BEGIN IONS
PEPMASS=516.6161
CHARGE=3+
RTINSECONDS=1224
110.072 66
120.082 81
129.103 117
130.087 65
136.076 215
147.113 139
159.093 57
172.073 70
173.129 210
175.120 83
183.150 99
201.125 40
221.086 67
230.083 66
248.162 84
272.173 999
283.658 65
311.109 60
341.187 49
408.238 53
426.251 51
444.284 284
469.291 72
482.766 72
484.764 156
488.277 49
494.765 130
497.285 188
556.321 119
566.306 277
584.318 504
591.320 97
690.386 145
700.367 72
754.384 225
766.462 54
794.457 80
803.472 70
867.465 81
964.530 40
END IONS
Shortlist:
#1 RPATASPLYM[Oxidation]PVTK	0.99
Mods: oxidation on M10; Chemical formula: C69H114N18O20S; Error: +5.6 ppm; Backbone bonds with an ion: 9 of 13; Precursor neutral mass: 1546.826 Da
Assigned peaks: y1 147.11 | y2 248.16 | y4 444.28 | y5 591.32 | y6 754.38 | y7 867.47 | y8 964.53 | y8^2 482.77 | b4 426.25 | b5 497.29 | b6 584.32 | b7^2 341.19 | b8 794.46 | y1-H2O 129.10 | y1-NH3 130.09 | y6-CH4SO 690.39 | y7-CH4SO 803.47 | b4-H2O 408.24 | b6-H2O 566.31 | b6-H2O^2 283.66 | a5 469.29 | a6 556.32 | a8 766.46 | VT-CO internal 173.13 | VT internal 201.13 | YM[Oxidation] internal 311.11 | imm. Y 136.08

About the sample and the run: The sample is from Saccharomyces cerevisiae. Conditions of this sample: material: mitochondria; genotype: fmp40 deletion; method: Orbitrap Exploris 480, DDA positive mode. Proteins were proteolysed with trypsin. For these spectra the fragmentation method was HCD.